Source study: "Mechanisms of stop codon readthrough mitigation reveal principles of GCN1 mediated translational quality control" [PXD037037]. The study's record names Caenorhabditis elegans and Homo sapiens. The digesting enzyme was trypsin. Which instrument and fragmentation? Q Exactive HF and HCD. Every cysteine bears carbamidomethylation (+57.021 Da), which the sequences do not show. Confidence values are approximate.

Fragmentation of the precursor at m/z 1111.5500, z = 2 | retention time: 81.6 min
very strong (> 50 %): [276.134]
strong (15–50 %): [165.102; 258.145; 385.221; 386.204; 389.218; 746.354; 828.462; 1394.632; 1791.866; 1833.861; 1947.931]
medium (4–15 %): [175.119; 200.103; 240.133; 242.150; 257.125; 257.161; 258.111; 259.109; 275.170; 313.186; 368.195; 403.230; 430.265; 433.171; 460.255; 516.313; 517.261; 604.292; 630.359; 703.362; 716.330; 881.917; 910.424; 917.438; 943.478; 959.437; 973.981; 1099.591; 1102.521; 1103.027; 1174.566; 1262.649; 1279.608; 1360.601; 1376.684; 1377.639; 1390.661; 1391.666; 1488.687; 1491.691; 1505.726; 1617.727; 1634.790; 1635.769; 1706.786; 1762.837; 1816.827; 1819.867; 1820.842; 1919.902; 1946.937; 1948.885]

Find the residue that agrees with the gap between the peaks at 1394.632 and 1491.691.
The spacing comes out at 97.059. That corresponds to proline (P), residue mass 97.053.

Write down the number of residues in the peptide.
18 residues.

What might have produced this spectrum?
FQIAQEENYRDPTNIQQK (confident)

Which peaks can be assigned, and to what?
y2: 275.170
y3: 403.230
y4: 516.313
y5: 630.359
y7: 828.462
y8: 943.478
y9: 1099.591
y10: 1262.649
y11: 1376.684
y12: 1505.726
y13: 1634.790
y14: 1762.837
y14++: 881.917
y15: 1833.861
y15++: 917.438
y16: 1946.937
y16++: 973.981
b2: 276.134
b3: 389.218
b4: 460.255
b10: 1279.608
b11: 1394.632
b12: 1491.691
b12++: 746.354
b14: 1706.786
b15: 1819.867
b15++: 910.424
b16: 1947.931
y2-H2O: 257.161
y2-NH3: 258.145
y3-H2O: 385.221
y3-NH3: 386.204
y12-NH3: 1488.687
y13-NH3: 1617.727
y15-NH3: 1816.827
b2-NH3: 259.109
a15: 1791.866
p-H2O++: 1102.521
p-NH3++: 1103.027
internal AQ: 200.103
internal QI: 242.150
internal QQ: 257.125
internal QIA: 313.186

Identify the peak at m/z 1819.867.
Peak at m/z 1819.867, assigned b15: the first 15 residues (FQIAQEENYRDPTNI), charge 1+.

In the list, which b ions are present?
b2, b3, b4, b10, b11, b12, b14, b15 and b16.